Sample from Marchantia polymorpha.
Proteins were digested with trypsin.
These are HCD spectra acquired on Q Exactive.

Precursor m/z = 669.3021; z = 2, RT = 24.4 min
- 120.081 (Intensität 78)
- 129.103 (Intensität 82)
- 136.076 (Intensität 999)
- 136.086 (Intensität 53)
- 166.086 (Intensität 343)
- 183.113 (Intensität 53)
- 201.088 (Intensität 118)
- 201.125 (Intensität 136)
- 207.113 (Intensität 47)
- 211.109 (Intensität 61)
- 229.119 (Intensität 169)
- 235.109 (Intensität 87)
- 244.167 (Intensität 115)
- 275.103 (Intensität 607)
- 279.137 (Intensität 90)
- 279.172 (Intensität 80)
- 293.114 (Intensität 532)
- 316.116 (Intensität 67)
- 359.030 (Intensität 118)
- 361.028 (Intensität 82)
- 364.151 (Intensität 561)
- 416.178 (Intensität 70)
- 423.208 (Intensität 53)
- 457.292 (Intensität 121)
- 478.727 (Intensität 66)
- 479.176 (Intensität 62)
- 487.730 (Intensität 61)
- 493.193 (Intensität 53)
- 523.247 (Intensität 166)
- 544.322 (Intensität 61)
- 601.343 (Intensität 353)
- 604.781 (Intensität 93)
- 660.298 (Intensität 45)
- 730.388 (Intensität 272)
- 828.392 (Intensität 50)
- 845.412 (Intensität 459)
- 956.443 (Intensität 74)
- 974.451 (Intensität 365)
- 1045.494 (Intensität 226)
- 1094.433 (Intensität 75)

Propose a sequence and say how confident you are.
{"(+42.01)-SYAEDEGSGRPK": 0.99}

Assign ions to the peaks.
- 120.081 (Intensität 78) ?
- 129.103 (Intensität 82) y1-H2O
- 136.076 (Intensität 999) Y immonium
- 136.086 (Intensität 53) ?
- 166.086 (Intensität 343) ?
- 183.113 (Intensität 53) ?
- 201.088 (Intensität 118) internal AE
- 201.125 (Intensität 136) ?
- 207.113 (Intensität 47) internal YA-CO
- 211.109 (Intensität 61) ?
- 229.119 (Intensität 169) ?
- 235.109 (Intensität 87) internal YA
- 244.167 (Intensität 115) y2
- 275.103 (Intensität 607) b2-H2O
- 279.137 (Intensität 90) ?
- 279.172 (Intensität 80) ?
- 293.114 (Intensität 532) b2
- 316.116 (Intensität 67) internal AED
- 359.030 (Intensität 118) ?
- 361.028 (Intensität 82) ?
- 364.151 (Intensität 561) b3
- 416.178 (Intensität 70) ?
- 423.208 (Intensität 53) y8^2
- 457.292 (Intensität 121) y4
- 478.727 (Intensität 66) y9-H2O^2
- 479.176 (Intensität 62) internal YAED
- 487.730 (Intensität 61) y9^2
- 493.193 (Intensität 53) b4
- 523.247 (Intensität 166) y10^2
- 544.322 (Intensität 61) y5
- 601.343 (Intensität 353) y6
- 604.781 (Intensität 93) y11^2
- 660.298 (Intensität 45) precursor-H2O^2
- 730.388 (Intensität 272) y7
- 828.392 (Intensität 50) y8-NH3
- 845.412 (Intensität 459) y8
- 956.443 (Intensität 74) y9-H2O
- 974.451 (Intensität 365) y9
- 1045.494 (Intensität 226) y10
- 1094.433 (Intensität 75) b10

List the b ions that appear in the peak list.
b2, b3, b4 and b10.